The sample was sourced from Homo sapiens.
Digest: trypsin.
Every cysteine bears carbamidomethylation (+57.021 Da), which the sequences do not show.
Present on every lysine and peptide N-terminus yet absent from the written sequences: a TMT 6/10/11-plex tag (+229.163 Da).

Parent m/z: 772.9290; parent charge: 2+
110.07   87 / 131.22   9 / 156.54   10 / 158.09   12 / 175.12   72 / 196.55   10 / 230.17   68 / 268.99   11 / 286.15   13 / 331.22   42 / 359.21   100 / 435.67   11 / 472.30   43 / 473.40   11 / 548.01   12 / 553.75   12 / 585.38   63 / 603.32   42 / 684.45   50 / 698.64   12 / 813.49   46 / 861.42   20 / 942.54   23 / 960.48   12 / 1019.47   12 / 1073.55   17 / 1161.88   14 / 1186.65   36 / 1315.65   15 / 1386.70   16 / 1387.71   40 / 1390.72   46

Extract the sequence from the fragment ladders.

The neutral mass of the precursor (m/z 772.9290, 2+) is 1543.843 Da.

The y series goes from the C-terminus, and its starting value is water plus a proton (19.018):
y1 175.12: +156.10 = R
y(n) 603.32: +428.20 = an unresolved gap
y(n) 861.42: +258.10 = a gap consistent with E + E
y(n) 960.48: +99.06 = V
y(n) 1073.55: +113.07 = L/I
y(n) 1186.65: +113.10 = L/I
Delta mass, final y ion to intact peptide (MH+): 358.20 = E with the terminal +229.16

b series, reading in from the N-terminus, initial value a proton (1.007):
b1 359.21: +358.20 = E with the terminal +229.16
b2 472.30: +113.09 = L/I
b3 585.38: +113.08 = L/I
b4 684.45: +99.07 = V
b5 813.49: +129.04 = E
b6 942.54: +129.05 = E

These steps get as far as ELLVEE<428.20>R, leaving the gaps open. Leu and Ile weigh the same, so both are written L.

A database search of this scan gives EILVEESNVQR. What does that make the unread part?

SNVQ weighs 428.202, for the gap of 428.20.
The whole peptide comes to 1543.841 Da, against 1543.843 measured.

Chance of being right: 99%
Assignments: 175.12 -> y1, 603.32 -> y5, 861.42 -> y7, 960.48 -> y8, 1073.55 -> y9, 1186.65 -> y10, 359.21 -> b1, 472.30 -> b2, 585.38 -> b3, 684.45 -> b4, 813.49 -> b5, 942.54 -> b6, 158.09 -> y1-NH3, 286.15 -> y2-NH3, 331.22 -> a1, 230.17 -> intact tag